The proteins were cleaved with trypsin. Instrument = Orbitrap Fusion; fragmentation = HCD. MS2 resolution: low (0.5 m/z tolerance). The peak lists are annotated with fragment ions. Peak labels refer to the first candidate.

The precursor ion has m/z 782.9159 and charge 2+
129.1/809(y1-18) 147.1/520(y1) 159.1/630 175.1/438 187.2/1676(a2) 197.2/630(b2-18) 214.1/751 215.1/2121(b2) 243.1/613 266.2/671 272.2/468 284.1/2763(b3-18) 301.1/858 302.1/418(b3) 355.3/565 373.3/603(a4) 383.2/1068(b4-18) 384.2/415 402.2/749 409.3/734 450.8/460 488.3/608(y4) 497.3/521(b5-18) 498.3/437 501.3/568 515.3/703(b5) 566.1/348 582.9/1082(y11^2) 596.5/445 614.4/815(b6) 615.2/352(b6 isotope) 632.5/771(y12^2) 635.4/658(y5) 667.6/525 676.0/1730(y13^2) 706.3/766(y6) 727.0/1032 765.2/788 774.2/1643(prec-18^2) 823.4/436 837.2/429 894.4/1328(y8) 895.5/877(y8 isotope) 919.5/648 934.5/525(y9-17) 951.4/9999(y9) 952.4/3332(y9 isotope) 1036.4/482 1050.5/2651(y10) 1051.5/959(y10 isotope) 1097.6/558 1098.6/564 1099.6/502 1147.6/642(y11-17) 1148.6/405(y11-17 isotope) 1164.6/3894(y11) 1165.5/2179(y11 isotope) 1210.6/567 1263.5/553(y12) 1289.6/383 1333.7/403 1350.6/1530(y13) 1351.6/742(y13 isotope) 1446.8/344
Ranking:
* ITSVNVGGMAFRQGK | 99%
Calculated monoisotopic mass: 1563.8191 Da | Mass error: -1.2 ppm | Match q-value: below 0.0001 | Observed mass: 1563.817 Da | Order not shown by the fragments: I1-T2, G8-M9, R12-G14